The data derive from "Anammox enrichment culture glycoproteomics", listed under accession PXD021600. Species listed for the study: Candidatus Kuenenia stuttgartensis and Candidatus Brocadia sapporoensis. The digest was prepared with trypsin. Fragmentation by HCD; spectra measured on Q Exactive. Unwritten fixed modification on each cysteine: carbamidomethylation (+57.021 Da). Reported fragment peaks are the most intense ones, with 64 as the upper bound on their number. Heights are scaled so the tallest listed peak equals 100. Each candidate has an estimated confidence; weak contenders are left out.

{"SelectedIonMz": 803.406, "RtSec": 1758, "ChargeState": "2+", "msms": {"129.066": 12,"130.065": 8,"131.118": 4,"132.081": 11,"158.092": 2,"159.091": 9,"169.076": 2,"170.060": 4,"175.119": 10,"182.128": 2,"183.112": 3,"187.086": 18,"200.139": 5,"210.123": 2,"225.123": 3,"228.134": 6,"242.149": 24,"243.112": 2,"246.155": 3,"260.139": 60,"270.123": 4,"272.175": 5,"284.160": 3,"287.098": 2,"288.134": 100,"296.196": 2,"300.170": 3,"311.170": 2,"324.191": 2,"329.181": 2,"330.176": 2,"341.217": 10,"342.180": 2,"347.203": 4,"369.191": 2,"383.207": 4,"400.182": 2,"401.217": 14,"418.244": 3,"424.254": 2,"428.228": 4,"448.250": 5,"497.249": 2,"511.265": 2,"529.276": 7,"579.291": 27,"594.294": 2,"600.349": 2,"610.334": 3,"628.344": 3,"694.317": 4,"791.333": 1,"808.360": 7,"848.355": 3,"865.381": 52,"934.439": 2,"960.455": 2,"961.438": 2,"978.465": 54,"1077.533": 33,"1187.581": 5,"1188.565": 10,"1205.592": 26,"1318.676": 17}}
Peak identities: 175.119: y1 +R, 246.155: y2 +A, 347.203: y3 +T, 448.250: y4 +T, 579.291: y5 +M, 694.317: y6 +D, 808.360: y7 +N, 865.381: y8 +G, 978.465: y9 +I, 1077.533: y10 +V, 1205.592: y11 +Q, 1318.676: y12 +I, 288.134: b2 +TW, 401.217: b3 +I, 529.276: b4 +Q, 628.344: b5 +V, 158.092: y1-NH3, 330.176: y3-NH3, 791.333: y7-NH3, 848.355: y8-NH3, 960.455: y9-H2O, 961.438: y9-NH3, 1187.581: y11-H2O, 1188.565: y11-NH3, 594.294: y11-H2O++, 270.123: b2-H2O, 383.207: b3-H2O, 511.265: b4-H2O, 610.334: b5-H2O, 260.139: a2, 600.349: a5, 200.139: int. QV-CO, 228.134: int. QV, 242.149: int. IQ, 272.175: int. WI-CO, 287.098: int. GND, 300.170: int. WI, 341.217: int. IQV, 400.182: int. IGND, 428.228: int. WIQ, 159.091: Imm-W
Sequence: TWIQVIGNDMTTAR
Confidence in the match: firm
PTMs: none
Theoretical neutral mass: 1604.7981 Da
Explained intensity: 85%
Cleavages seen: 12 of 13
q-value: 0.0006
Measured neutral mass: 1604.797 Da
Residues the ladder does not order: T1-W2